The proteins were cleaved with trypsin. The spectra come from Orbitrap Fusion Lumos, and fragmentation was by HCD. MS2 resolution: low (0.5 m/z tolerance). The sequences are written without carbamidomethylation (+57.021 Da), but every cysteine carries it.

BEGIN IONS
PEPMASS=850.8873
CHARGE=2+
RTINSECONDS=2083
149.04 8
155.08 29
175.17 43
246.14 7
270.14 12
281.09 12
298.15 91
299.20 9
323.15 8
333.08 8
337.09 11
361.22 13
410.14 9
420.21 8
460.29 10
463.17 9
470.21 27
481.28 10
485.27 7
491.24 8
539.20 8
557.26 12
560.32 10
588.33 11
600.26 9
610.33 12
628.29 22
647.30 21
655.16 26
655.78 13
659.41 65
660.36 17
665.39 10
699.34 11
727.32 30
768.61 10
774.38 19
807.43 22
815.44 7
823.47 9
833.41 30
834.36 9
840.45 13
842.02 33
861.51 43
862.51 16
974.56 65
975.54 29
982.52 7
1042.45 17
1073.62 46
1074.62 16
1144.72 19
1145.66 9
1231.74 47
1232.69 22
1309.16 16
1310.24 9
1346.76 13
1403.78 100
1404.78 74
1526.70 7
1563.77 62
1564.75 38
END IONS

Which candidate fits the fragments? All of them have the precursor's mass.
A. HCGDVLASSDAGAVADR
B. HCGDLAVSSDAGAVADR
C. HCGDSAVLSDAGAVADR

Option C. Counting the matched b and y ions gives 18 for A, 18 for B and 23 for C.

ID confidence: 0.99
Peak assignments: {"y1": 175.17, "y3": 361.22, "y4": 460.29, "y6": 588.33, "y7": 659.41, "y8": 774.38, "y9": 861.51, "y10": 974.56, "y11": 1073.62, "y12": 1144.72, "y13": 1231.74, "y14": 1346.76, "y15": 1403.78, "y16": 1563.77, "b2": 298.15, "b4": 470.21, "b5": 557.26, "b6": 628.29, "b7": 727.32, "b8": 840.45, "b10": 1042.45, "b16": 1526.70, "b2-NH3": 281.09, "b3-H2O": 337.09, "b5-H2O": 539.20, "b6-H2O": 610.33, "a2": 270.14, "a6": 600.26, "a7": 699.34, "prec-H2O(2+)": 842.02, "y7 isotope": 660.36, "y9 isotope": 862.51, "y10 isotope": 975.54, "y11 isotope": 1074.62, "y12 isotope": 1145.66, "y13 isotope": 1232.69, "y15 isotope": 1404.78, "y16 isotope": 1564.75}